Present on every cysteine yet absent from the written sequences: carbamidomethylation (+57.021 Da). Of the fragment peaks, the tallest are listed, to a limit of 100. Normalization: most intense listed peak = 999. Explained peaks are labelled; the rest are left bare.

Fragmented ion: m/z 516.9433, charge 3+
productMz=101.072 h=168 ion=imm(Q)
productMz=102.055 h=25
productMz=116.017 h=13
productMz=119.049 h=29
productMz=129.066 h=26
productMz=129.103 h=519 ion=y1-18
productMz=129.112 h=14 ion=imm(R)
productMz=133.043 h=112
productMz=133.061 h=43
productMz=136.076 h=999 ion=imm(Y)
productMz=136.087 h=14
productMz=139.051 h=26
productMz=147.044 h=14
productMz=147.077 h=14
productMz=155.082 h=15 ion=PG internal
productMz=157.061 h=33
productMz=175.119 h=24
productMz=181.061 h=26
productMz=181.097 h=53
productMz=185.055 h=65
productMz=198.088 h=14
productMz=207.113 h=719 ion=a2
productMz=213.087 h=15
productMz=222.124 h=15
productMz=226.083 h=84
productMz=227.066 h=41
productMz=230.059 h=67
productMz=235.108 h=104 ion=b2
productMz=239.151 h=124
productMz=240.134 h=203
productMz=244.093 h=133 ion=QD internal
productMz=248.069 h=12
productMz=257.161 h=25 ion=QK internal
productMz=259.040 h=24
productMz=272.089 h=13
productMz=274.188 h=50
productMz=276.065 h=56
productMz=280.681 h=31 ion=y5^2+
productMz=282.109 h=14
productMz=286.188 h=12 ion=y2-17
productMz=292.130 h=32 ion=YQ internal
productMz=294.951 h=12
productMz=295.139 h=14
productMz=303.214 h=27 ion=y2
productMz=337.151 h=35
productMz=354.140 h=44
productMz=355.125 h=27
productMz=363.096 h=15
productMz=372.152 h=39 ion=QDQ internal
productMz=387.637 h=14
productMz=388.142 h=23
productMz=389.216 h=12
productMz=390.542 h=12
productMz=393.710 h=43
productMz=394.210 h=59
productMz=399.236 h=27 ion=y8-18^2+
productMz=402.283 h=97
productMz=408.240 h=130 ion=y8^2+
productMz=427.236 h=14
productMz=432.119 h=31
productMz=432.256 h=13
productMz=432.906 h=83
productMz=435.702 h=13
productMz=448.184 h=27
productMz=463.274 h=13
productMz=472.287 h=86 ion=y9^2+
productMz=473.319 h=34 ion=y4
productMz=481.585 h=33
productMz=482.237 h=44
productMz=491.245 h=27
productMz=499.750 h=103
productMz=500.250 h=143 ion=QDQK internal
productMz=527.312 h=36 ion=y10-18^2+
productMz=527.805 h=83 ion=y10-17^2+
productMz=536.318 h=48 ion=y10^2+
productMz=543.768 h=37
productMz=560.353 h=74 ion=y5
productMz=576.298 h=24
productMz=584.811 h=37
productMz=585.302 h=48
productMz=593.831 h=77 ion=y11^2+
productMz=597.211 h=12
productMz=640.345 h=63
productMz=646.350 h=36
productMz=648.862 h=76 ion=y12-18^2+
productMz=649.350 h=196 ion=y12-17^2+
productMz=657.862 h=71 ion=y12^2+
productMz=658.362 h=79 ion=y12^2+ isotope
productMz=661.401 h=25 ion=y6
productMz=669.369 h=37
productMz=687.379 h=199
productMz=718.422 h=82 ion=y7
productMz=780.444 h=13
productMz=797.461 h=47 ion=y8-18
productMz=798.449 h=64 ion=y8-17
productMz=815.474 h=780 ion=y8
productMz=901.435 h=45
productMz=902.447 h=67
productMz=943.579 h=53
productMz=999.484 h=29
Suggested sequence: AYQDQKPGTSGLRK
Conf.: very strong, 99%
Lower-ranked matches: none close
Mods: none
Molecular formula: C66H109N21O22
Calculated monoisotopic mass: 1547.8056 Da
Error: +1.6 ppm
Intensity explained: 64%
From protein: Phosphoglucomutase-1 (PGM1, P36871)
Precursor neutral mass: 1547.808 Da
Specificity: one end was not made by the enzyme

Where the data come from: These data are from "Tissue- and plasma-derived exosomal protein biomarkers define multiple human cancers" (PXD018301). Species in the dataset: Homo sapiens and Mus musculus. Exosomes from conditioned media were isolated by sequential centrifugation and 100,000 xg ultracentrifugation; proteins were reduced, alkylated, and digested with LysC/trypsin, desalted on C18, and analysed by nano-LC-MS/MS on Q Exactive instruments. Conditions of this sample: material: exosomes from cell culture supernatant; extract: sequential ultracentrifugation, tryptic digest. Proteins were digested with trypsin. Note that fragmentation was by HCD.